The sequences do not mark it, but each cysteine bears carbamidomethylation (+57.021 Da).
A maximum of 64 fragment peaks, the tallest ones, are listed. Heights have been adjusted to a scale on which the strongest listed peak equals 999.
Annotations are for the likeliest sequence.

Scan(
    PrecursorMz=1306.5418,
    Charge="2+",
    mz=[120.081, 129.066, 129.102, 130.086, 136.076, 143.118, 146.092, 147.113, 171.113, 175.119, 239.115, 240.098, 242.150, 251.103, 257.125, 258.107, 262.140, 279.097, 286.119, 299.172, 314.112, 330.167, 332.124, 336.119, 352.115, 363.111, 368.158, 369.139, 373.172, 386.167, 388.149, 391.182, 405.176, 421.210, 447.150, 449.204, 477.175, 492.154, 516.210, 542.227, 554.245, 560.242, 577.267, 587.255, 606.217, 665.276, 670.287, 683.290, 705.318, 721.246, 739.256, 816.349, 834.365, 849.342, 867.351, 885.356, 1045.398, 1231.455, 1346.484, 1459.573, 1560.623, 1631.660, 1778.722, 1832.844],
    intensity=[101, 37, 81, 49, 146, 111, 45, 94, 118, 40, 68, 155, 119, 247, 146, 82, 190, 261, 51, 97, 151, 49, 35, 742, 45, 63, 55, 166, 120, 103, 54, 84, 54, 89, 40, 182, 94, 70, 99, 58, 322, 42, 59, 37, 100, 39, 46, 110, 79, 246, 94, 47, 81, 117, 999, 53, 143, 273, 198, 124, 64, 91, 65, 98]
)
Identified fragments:
y6-H2O	867.351
b3	336.119
y4	554.245
y9	1231.455
b2	279.097
a2	251.103
y10	1346.484
y2	262.140
b4	449.204
internal QE-H2O	240.098
internal W(+15.99)E-H2O	314.112
imm. Y	136.076
internal QQ	257.125
y7	1045.398
y11	1459.573
y3-H2O	373.172
internal LQ	242.150
internal GL	171.113
internal GL-CO	143.118
y5	683.290
internal QQE	386.167
imm. F	120.081
internal GLQ	299.172
y1	147.113
y13	1631.660
a4	421.210
y3	391.182
internal QE	258.107
b7	834.365
y1-H2O	129.102
b6	705.318
internal ECW(+15.99)	492.154
y14	1778.722
y12	1560.623
internal CW(+15.99)	363.111
b5	577.267
internal QQE-H2O	368.158
internal QEF	405.176
y6	885.356
internal TLD	330.167
y1-NH3	130.086
b7-H2O	816.349
b5-NH3	560.242
y5-H2O	665.276
internal W(+15.99)E	332.124
Putative peptide: DYGLQQEFATLDGECW(+15.99)EYEDK [90%]
Modified residues: oxidation on W16
Molecular formula: C114H158N26O43S
Monoisotopic mass: 2611.0697 Da
Precursor mass error: -0.2 ppm
Explained intensity: 81%
Backbone bonds with an ion: 18 of 20
Protein's organism: Spodoptera frugiperda
Residues the ladder does not order: D1-Y2, G13-E14

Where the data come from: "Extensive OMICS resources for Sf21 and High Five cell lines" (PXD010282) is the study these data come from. Species in the dataset: Spodoptera frugiperda and Trichoplusia ni. Proteogenomic resource study building genome assemblies and gene predictions for the insect cell lines Sf21 (Spodoptera frugiperda) and High Five (Trichoplusia ni). Deep proteomes of each cell line were acquired to validate predicted genes; there is no experimental treatment. Recorded for this sample: strain: Sf21; material: cells; extract: tryptic peptides, high pH reversed-phase prefractionated; method: MaxQuant Andromeda peak list, HCD FTMS. Digested with trypsin. The software merged each recognised isotope cluster into one peak at charge 1.